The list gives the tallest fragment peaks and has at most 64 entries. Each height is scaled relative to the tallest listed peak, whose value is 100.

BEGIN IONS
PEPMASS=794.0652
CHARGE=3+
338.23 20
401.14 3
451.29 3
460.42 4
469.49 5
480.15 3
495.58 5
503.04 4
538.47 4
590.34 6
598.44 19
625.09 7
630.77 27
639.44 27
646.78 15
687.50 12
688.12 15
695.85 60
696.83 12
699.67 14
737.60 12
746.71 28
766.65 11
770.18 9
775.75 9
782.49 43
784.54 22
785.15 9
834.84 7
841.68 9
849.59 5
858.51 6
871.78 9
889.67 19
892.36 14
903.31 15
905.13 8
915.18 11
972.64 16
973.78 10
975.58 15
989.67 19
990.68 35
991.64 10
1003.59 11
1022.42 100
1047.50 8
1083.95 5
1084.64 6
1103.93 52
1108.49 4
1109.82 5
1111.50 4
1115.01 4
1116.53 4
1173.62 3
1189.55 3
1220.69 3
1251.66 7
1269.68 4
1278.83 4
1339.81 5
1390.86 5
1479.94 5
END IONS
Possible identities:
- TIENKQDAVDYLTW(+3.99)TFLYR (90%)
Modifications: oxidation to kynurenine on W14
Share of listed intensity explained: 54%
Backbone bonds with an ion: 7 of 18
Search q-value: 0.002
Source protein: U5 small nuclear ribonucleoprotein 200 kDa helicase (SNRNP200, O75643)
Taxon: Homo sapiens
Precursor neutral mass: 2379.174 Da
Annotated peaks:
mz,ion
338.23,y2
598.44,y4
699.67,y5
889.67,y6
990.68,y7
1083.95,y17^2+
639.44,b11^2+
1390.86,b12
695.85,b12^2+
746.71,b13^2+
841.68,b14^2+
892.36,b15^2+
1022.42,b17^2+
972.64,y7-H2O
625.09,y9-H2O^2+
737.60,b13-H2O^2+
1103.93,b18^2+ or y8
973.78,y7-H2O isotope
991.64,y7 isotope

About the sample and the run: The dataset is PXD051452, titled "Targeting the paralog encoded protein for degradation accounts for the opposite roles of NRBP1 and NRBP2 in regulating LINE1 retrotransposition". Organism of origin: Homo sapiens. enzyme=trypsin. Fragments were measured at unit resolution, so match them within 0.5 m/z.